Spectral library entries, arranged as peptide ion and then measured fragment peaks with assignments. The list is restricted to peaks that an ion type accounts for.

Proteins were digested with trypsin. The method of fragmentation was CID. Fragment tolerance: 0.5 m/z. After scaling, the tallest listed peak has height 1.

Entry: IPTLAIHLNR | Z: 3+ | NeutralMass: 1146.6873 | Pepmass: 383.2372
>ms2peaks
mz 175.07 intens 0.05 = y1
mz 211.11 intens 0.06 = b2
mz 345.68 intens 0.96 = y9 3+
mz 373.83 intens 0.18 = b7 2+
mz 377.13 intens 0.41 = parent-H2O 3+
mz 460.23 intens 0.12 = y8-H2O 2+
mz 469.42 intens 0.47 = y8 2+
mz 517.88 intens 1.00 = y9 2+
Match confidence: very strong

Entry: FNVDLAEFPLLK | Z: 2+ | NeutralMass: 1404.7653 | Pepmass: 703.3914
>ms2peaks
mz 262.08 intens 0.45 = b2
mz 361.10 intens 0.23 = b3
mz 470.22 intens 0.80 = y4
mz 471.18 intens 0.27 = y4 iso1
mz 476.09 intens 0.17 = b4
mz 589.17 intens 0.57 = b5
mz 590.16 intens 0.21 = b5 iso1
mz 617.30 intens 0.79 = y5
mz 618.29 intens 0.37 = y5 iso1
mz 642.12 intens 0.18 = b6-H2O
mz 660.25 intens 0.48 = b6
mz 694.32 intens 0.49 = parent-H2O 2+
mz 746.32 intens 0.79 = y6
mz 747.23 intens 0.49 = y6 iso1
mz 789.14 intens 0.39 = b7
mz 817.37 intens 1.00 = y7
mz 818.35 intens 0.57 = y7 iso1
mz 930.39 intens 0.26 = y8
mz 936.32 intens 0.37 = b8
mz 1045.44 intens 0.59 = y9
mz 1046.45 intens 0.49 = y9 iso1
mz 1144.52 intens 0.33 = y10
mz 1145.54 intens 0.21 = y10 iso1
mz 1259.50 intens 0.18 = b11
Match confidence: very strong

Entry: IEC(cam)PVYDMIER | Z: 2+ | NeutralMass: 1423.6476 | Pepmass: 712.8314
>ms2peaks
mz 243.07 intens 0.04 = b2
mz 385.10 intens 0.03 = b3-H2O
mz 403.10 intens 0.21 = b3
mz 404.02 intens 0.07 = b3 iso1
mz 417.15 intens 0.03 = y3
mz 591.93 intens 1.00 = y9 2+
mz 599.13 intens 0.08 = b5
mz 663.23 intens 0.09 = y5
mz 664.10 intens 0.03 = y5 iso1
mz 703.69 intens 0.05 = parent-H2O 2+
mz 762.19 intens 0.07 = b6
mz 826.35 intens 0.06 = y6
mz 925.47 intens 0.03 = y7
mz 1022.37 intens 0.46 = y8
mz 1023.36 intens 0.27 = y8 iso1
mz 1182.44 intens 0.07 = y9
Match confidence: very strong

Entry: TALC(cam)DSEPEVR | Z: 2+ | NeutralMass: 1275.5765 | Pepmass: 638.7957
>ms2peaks
mz 274.19 intens 0.16 = y2
mz 496.25 intens 0.19 = y8 2+
mz 500.20 intens 0.81 = y4
mz 501.19 intens 0.21 = y4 iso1
mz 552.82 intens 1.00 = y9 2+
mz 629.35 intens 0.75 = y5
mz 716.32 intens 0.29 = y6
mz 759.18 intens 0.22 = b7-H2O
mz 777.29 intens 0.26 = b7
mz 778.40 intens 0.16 = b7 iso1
mz 831.38 intens 0.38 = y7
mz 832.28 intens 0.18 = y7 iso1
mz 991.26 intens 0.25 = y8
Match confidence: very strong